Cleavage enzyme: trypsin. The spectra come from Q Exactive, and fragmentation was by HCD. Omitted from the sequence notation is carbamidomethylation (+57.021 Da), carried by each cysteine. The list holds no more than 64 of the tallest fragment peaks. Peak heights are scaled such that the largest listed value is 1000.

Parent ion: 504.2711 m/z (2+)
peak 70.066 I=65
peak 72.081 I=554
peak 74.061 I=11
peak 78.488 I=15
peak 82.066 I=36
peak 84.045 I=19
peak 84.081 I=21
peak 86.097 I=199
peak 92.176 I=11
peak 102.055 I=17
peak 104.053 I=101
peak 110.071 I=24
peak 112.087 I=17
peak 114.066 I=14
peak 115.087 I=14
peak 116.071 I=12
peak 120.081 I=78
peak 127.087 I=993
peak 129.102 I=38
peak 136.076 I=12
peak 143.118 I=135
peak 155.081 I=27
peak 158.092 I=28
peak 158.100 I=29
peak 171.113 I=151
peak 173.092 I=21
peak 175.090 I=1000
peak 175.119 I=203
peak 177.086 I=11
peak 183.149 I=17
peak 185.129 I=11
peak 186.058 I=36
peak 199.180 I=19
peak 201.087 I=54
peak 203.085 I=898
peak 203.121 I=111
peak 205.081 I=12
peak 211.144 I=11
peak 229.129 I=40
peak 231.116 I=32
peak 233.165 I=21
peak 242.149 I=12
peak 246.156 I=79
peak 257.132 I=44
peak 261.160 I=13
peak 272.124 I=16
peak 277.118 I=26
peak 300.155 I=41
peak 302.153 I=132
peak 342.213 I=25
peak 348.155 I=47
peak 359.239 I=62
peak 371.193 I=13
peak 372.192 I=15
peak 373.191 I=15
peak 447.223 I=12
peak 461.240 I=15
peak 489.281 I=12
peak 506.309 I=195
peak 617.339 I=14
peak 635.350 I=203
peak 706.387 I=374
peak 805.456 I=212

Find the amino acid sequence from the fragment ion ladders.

The precursor at m/z 504.2711, charge 2+, has a neutral mass of 1006.528 Da.

y-ion ladder, read starting at the C-terminus, from H2O plus a proton (19.018):
y1 175.119: +156.101 = R
y2 246.156: +71.037 = A
y3 359.239: +113.083 = L/I
y4 506.309: +147.070 = F
y5 635.350: +129.041 = E
y6 706.387: +71.037 = A
y7 805.456: +99.069 = V
Last y ion to MH+: 202.08 = a gap (could be A + M, or D + S, or T + T, in either order)

b ladder, starting at 1.007 for a proton, read from the N-terminus:
b2 203.085: +202.078 = a gap (could be A + M, or D + S, or T + T, in either order)
b3 302.153: +99.068 = V
b4 373.191: +71.038 = A

Combined: [gap 202.078]VAEFLAR. These steps give only the mass of each gap. L stands for leucine or isoleucine, which have the same mass.

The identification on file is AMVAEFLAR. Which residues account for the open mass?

AM accounts for the 202.078 gap (calc. 202.078).
Peptide mass: 1006.527 Da (calculated).

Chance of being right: 0.99
Assigned peaks:
72.081  imm. V
84.045  imm. E-H2O
86.097  imm. L/I
102.055  imm. E
104.053  imm. M
112.087  imm. R-NH3
120.081  imm. F
143.118  int. VA-CO
158.092  y1-NH3
171.113  int. VA
173.092  int. AE-CO
175.090  a2
175.119  y1
185.129  int. LA
201.087  int. AE
203.085  b2
203.121  int. MV-CO
229.129  y2-NH3
231.116  int. MV
233.165  int. FL-CO
246.156  y2
261.160  int. FL
277.118  int. EF
300.155  int. VAE
302.153  b3
342.213  y3-NH3
348.155  int. AEF
359.239  y3
373.191  b4
447.223  int. VAEF
461.240  int. AEFL
489.281  y4-NH3
506.309  y4
617.339  y5-H2O
635.350  y5
706.387  y6
805.456  y7